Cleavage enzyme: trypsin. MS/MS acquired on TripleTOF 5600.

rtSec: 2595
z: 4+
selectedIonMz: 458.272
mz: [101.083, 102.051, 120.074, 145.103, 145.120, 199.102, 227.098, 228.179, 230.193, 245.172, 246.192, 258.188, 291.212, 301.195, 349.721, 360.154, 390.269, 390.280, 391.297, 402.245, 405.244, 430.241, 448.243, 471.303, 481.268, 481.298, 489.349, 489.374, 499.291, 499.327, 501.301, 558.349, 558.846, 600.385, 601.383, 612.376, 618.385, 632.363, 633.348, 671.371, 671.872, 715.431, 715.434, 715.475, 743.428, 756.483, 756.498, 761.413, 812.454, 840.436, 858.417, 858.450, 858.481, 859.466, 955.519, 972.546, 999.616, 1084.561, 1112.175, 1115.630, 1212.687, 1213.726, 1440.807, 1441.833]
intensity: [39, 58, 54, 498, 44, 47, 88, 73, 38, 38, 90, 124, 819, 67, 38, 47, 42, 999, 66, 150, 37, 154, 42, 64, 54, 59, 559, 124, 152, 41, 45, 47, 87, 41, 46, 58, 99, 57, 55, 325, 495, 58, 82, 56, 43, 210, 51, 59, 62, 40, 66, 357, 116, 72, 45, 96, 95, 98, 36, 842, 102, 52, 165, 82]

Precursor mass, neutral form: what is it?
The neutral mass is 1829.059 Da, from (m/z − 1.00728) × 4.

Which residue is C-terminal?
Lysine, symbol K.

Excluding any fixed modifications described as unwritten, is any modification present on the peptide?
Yes, as follows: an iTRAQ 4-plex tag on the N-terminus, an iTRAQ 4-plex tag on K4 and an iTRAQ 4-plex tag on K12.

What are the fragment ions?
* 291.21 = y1
* 349.72 = y5-17^2
* 360.15 = PFD internal
* 390.28 = y2
* 402.25 = EK(+144.10) internal
* 489.35 = y3
* 600.39 = y4-18
* 618.39 = y4
* 671.37 = b9^2
* 671.87 = b9^2 iso1
* 715.43 = y5
* 756.48 = b4
* 812.45 = y6-18
* 858.45 = PEK(+144.10)PFD internal
* 1115.63 = b7
* 1212.69 = b8
* 1440.81 = b10

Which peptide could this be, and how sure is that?
(+144.10)-LPEK(+144.10)PFDPEVVK(+144.10) (prob. 99%)

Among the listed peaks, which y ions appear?
y1, y2, y3, y4 and y5.

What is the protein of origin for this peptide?
EMB2765 (AXX17_At2g35650, A0A178VV92), residues 70 to 81 (not unique: other genes encoding it, 4).

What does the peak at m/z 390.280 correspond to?
The ion y2 accounts for m/z 390.280: the last 2 residues (VK), charge 1+.